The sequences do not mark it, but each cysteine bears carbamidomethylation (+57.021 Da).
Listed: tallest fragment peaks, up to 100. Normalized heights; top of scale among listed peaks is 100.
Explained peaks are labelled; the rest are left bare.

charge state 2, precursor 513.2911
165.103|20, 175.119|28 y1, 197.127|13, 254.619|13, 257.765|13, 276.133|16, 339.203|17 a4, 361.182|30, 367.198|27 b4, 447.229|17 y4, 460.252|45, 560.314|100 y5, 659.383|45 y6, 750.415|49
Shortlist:
1. (-17.03)-QAALVLNASR (very likely, 90%)
Modifications: cyclisation to pyroglutamate on the N-terminus
Elemental formula: C44H76N14O14
Share of listed intensity explained: 54%
Bond coverage: 4 of 9
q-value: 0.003
Protein: Calcium-transporting ATPase (LOC104210132, A0A1U7UM27)
Position in protein: 59-68
Neutral mass: 1024.568 Da
Stretches of unproven order: Q1-L4, N7-S9

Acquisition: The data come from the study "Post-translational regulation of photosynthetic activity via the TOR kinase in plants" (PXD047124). Species sampled: Nicotiana benthamiana. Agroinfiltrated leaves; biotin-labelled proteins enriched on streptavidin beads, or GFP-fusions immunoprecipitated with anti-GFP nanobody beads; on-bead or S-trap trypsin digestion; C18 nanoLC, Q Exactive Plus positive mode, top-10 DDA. Proteins were proteolysed with trypsin. The method of fragmentation was HCD.